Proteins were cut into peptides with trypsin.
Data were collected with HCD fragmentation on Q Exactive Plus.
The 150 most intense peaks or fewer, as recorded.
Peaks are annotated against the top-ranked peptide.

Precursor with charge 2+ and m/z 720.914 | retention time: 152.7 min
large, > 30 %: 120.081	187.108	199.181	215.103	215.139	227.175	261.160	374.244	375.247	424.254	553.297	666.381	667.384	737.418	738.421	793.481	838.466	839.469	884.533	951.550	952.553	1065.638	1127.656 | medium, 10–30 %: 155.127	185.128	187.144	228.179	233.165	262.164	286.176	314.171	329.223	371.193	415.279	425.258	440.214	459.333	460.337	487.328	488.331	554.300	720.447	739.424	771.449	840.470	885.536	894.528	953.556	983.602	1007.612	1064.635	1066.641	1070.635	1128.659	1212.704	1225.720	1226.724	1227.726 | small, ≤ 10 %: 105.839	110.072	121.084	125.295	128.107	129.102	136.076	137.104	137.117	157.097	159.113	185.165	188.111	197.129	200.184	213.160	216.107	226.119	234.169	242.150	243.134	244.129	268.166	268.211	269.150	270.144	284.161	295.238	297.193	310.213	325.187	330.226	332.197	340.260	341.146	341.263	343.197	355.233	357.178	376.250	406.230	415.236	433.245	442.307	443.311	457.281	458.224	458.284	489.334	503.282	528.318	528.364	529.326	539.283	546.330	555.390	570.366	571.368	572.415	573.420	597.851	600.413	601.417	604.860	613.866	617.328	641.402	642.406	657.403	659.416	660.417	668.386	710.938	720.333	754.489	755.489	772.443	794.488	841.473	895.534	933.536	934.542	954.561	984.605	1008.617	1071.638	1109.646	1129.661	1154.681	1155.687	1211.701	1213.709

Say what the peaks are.
b2+	215.103
IFI internal	374.244
a2+	187.108
y10+	1127.656
y7+	884.533
F immonium	120.081
y10+ iso1	1128.659
y6+	771.449
y11+	1226.724
a3+	286.176
y1+	155.127
y3+	415.279
y7+ iso1	885.536
y8+	983.602
b3+	314.171
y9+	1070.635
b5-H2O+	440.214
y11+ iso1	1227.726
b4+	371.193
y10+ iso2	1129.661
b6-H2O+	539.283
y2+	268.211
VGS-H2O internal	226.119
y4+	528.364
VGS internal	244.129
y8+ iso1	984.605
F immonium iso1	121.084
b2+ iso1	216.107
y9+ iso1	1071.638
y5+	657.403
y11-H2O++	604.860
y1-H2O+	137.117
a4+	343.197
y10-H2O+	1109.646
INE internal	357.178
b5+	458.224
y11++	613.866
a2+ iso1	188.111

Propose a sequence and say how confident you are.
DVVGSVINEIFIK(+8)
Conf.: confident, 99%

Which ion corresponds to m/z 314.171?
The signal at m/z 314.171 corresponds to b3+, namely the first 3 residues (DVV), charge 1+.